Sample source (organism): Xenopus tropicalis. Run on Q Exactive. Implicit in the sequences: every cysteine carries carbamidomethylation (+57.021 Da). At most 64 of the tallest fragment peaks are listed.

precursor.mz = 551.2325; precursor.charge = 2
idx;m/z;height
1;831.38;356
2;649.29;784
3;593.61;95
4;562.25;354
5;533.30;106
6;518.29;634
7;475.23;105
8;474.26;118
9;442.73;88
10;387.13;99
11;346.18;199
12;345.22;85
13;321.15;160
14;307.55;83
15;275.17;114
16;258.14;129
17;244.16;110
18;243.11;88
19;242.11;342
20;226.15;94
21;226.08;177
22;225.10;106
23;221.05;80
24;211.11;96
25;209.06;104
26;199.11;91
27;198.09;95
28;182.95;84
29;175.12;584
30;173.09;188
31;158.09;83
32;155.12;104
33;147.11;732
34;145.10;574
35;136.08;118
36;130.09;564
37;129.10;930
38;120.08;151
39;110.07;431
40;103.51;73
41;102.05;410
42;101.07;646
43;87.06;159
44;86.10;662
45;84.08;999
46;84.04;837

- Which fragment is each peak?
  84.04 imm. E-H2O, 649.29 y6, 86.10 imm. L/I, 175.12 y1, 145.10 a2, 102.05 imm. E, 562.25 y5, 242.11 b3-H3PO4, 346.18 y3, 173.09 b2, 87.06 imm. N, 475.23 y4, 158.09 y1-NH3

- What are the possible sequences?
  TAS[Phospho]LSSEGNR
Conf.: high

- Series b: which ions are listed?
  b2.

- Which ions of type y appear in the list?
  y1, y3, y4, y5 and y6.